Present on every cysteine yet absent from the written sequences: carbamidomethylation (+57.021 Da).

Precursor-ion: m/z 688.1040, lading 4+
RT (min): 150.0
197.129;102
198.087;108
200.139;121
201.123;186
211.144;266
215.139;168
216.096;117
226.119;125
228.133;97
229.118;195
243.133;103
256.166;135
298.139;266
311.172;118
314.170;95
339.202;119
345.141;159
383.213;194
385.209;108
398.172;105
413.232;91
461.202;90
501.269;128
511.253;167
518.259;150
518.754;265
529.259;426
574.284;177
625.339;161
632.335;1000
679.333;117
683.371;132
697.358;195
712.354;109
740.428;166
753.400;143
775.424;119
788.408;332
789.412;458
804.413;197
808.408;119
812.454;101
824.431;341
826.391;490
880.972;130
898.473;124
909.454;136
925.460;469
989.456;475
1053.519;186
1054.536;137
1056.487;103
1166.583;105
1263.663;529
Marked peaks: [(383.213, "y3 +AHR"), (625.339, "y5 +LE"), (788.408, "y6 +Y"), (925.460, "y7 +H"), (1053.519, "y8 +Q"), (1263.663, "y10 +PI"), (632.335, "y10++"), (753.400, "y12++ +LE"), (824.431, "y14++ +AA"), (880.972, "y15++ +L"), (216.096, "b2 +TN"), (345.141, "b3 +Q[Deamidated]"), (529.259, "b5 +AI"), (697.358, "b7 +PA"), (826.391, "b8 +E"), (989.456, "b9 +Y"), (518.259, "y8-H2O++"), (518.754, "y8-NH3++"), (198.087, "b2-H2O"), (398.172, "b4-H2O"), (511.253, "b5-H2O"), (679.333, "b7-H2O"), (211.144, "internal-IP"), (215.139, "internal-LE-CO"), (243.133, "internal-LE"), (256.166, "internal-LAA"), (298.139, "internal-PAE"), (314.170, "internal-Q[Deamidated]AI"), (339.202, "internal-PIQ"), (385.209, "internal-AALE"), (461.202, "internal-PAEY"), (574.284, "internal-PAEYL")]
Peptide candidates:
1) TNQ[Deamidated]AIPAEYLAALEPIQHYLEAHR, probability 65%
2) TN[Deamidated]QAIPAEYLAALEPIQHYLEAHR, probability 30%
The site of the modification is ambiguous.
Protein's organism: Cupriavidus metallidurans | Precursor neutral mass: 2748.387 Da

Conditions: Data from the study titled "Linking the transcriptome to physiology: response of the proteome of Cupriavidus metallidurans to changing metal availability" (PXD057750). Sample source (organism): Cupriavidus metallidurans CH34. Sample conditions: medium: Tris-buffered mineral salt medium with sodium gluconate. Proteolysis: trypsin. Peptides were fragmented with HCD and the spectra were recorded on Orbitrap Exploris 480.